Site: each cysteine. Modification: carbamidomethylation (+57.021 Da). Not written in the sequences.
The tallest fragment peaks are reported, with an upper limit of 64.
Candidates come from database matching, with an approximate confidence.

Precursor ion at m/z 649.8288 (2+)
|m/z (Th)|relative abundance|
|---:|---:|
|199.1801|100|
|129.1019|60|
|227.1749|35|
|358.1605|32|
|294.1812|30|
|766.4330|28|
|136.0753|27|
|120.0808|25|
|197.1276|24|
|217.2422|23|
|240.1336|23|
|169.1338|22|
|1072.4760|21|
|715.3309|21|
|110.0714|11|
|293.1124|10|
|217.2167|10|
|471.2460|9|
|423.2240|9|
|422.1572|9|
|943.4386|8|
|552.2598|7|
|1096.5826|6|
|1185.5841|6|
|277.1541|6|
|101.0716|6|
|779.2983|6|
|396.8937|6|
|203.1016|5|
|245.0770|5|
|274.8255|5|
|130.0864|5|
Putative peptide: ILEDIYEEKF - very high
Molecular formula: C61H91N11O20
Calculated monoisotopic mass: 1297.6442 Da
Error: -0.9 ppm
Matched intensity: 60%
Backbone bonds with an ion: 8 of 9
Order not fixed by the main ion series: K9-F10
Fragment annotation:
y2 294.18
y3 423.22
y4 552.26
y5 715.33
y7 943.44
y8 1072.48
y9 1185.58
b2 227.17
b4 471.25
y2-17 277.15
a2 199.18
ED internal 245.08
YE internal 293.11
LED internal 358.16
YEE internal 422.16
F immonium 120.08
Y immonium 136.08

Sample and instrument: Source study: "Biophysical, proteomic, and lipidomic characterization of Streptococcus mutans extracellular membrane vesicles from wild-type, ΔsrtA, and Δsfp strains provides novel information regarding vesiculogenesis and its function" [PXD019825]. Origin (species): Streptococcus mutans serotype C. Sample conditions: material: cytoplasmic membrane; medium: Terleckyj defined medium; genotype: sfp deletion. Cleaved with trypsin. The data come from Q Exactive HF.